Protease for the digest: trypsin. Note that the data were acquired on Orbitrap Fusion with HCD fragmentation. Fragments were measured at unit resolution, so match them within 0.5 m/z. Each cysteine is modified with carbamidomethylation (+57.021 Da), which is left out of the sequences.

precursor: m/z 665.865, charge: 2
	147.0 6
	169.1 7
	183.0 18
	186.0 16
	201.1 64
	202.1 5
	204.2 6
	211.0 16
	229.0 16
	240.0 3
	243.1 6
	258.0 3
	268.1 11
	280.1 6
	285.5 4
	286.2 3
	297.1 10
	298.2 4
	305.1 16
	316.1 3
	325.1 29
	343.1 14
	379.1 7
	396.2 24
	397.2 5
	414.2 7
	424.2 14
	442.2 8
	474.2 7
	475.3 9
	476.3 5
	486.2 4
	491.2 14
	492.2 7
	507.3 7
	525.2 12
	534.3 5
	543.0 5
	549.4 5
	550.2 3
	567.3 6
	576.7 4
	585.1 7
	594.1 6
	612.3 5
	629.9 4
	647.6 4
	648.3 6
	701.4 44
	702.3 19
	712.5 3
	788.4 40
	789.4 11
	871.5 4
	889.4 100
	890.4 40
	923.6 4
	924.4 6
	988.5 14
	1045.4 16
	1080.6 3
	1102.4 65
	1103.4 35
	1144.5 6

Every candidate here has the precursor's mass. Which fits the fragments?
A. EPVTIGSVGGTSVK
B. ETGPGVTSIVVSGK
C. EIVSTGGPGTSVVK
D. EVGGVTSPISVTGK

It's D: EVGGVTSPISVTGK.

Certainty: 99%
Assigned peaks: 147.0 = y1; 186.0 = y2-H2O; 201.1 = a2; 204.2 = y2; 211.0 = b2-H2O; 229.0 = b2; 258.0 = a3; 268.1 = b3-H2O; 286.2 = b3; 305.1 = y3; 325.1 = b4-H2O; 343.1 = b4; 414.2 = a5; 424.2 = b5-H2O; 442.2 = b5; 474.2 = y5-NH3; 491.2 = y5; 525.2 = b6-H2O; 612.3 = b7-H2O; 701.4 = y7; 702.3 = y7 iso1; 788.4 = y8; 789.4 = y8 iso1; 871.5 = y9-H2O; 889.4 = y9; 890.4 = y9 iso1; 988.5 = y10; 1045.4 = y11; 1102.4 = y12; 1103.4 = y12 iso1